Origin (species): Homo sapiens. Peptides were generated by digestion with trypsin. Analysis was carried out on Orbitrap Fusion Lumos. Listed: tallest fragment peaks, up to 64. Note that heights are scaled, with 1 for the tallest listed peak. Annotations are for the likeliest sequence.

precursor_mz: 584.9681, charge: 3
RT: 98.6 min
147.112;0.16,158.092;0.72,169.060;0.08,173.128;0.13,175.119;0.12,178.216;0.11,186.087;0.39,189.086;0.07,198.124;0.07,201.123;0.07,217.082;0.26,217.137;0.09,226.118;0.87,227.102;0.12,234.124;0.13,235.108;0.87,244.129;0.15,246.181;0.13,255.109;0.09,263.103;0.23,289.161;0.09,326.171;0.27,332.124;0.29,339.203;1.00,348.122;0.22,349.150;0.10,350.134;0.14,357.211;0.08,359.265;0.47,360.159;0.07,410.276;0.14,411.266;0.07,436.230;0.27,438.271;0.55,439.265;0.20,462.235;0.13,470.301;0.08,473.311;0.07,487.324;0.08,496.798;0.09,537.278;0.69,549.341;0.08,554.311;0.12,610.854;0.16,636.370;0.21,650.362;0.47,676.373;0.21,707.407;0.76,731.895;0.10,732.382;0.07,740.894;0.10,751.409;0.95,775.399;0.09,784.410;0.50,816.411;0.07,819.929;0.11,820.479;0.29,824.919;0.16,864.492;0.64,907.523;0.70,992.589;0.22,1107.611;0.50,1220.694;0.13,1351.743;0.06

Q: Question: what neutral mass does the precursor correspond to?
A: The neutral mass is 1751.882 Da, from (m/z − 1.00728) × 3.

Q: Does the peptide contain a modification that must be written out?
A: None to report.

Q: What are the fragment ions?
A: y1 +R (175.119) | y2 +N (289.161) | y3 +F (436.230) | y4 +T (537.278) | y5 +L (650.362) | y6 +T (751.409) | y7 +L (864.492) | y8 +K (992.589) | y8^2+ (496.798) | y9 +D (1107.611) | y9^2+ (554.311) | y10 +I (1220.694) | y10^2+ (610.854) | y11 +M (1351.743) | y11^2+ (676.373) | y12^2+ +E (740.894) | y13^2+ +S (784.410) | y14^2+ +A (819.929) | b2 +NA (186.087) | y12-H2O^2+ (731.895) | y12-NH3^2+ (732.382) | y13-H2O^2+ (775.399) | b2-NH3 (169.060) | b3-H2O (255.109) | a2 (158.092) | int(SE-CO) (189.086) | int(SE) (217.082) | int(DK) (244.129) | int(SEM) (348.122) | int(IDK) (357.211) | int(MID) (360.159)

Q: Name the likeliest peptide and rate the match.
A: NASEMIDKLTLTFNR
Est. probability: 0.99

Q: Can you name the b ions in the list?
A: b2.

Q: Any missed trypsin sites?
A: 1 missed, following K8.

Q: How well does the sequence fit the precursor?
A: theoretical_mz=584.9698; error=-2.9 ppm.

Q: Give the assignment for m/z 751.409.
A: m/z: 751.409 | Ion: y6 | Description: the last 6 residues (TLTFNR), charge 1+